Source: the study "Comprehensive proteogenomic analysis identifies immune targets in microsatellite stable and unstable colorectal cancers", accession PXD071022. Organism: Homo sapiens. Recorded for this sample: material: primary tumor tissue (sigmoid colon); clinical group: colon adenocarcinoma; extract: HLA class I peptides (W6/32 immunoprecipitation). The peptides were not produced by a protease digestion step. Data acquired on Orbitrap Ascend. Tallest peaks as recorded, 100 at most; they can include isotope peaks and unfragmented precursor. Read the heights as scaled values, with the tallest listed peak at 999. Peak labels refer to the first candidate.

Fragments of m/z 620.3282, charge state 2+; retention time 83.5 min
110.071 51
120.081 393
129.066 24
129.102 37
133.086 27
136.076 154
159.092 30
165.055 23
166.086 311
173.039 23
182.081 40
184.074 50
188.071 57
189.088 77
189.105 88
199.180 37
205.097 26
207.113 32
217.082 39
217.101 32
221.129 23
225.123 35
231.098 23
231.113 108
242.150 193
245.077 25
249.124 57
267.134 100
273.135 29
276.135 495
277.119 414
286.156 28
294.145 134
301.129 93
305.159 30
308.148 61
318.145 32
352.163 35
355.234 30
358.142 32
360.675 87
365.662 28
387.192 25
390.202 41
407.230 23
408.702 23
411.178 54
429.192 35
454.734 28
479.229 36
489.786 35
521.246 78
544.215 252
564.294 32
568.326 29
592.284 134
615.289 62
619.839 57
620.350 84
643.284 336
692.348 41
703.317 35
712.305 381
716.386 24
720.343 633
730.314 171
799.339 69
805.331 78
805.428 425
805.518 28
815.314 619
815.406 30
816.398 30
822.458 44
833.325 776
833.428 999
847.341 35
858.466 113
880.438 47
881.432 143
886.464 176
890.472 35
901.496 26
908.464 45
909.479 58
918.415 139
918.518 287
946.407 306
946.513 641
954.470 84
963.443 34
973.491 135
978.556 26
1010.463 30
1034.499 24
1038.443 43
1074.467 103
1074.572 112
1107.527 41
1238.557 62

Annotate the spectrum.
166.086 y1
294.145 y2
407.230 y3
521.246 b4
592.284 b5
720.343 b6
360.675 b6++
833.428 b7
946.513 b8
1074.572 b9
276.135 y2-H2O
277.119 y2-NH3
390.202 y3-NH3
703.317 b6-NH3
352.163 b6-NH3++
816.398 b7-NH3
408.702 b7-NH3++
692.348 a6
805.428 a7
918.518 a8
355.234 QIL internal
120.081 imm. F
136.076 imm. Y

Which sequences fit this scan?
RYSNAQILQF
Confidence: firm, 99%
Not ruled out: none close
Probably co-isolated: HYQDVSCLQF (2+, m/z 620.28): b2 301.129, b4 544.215, b5 643.284, b6 730.314, b7 833.325, b8 946.407, b9 1074.467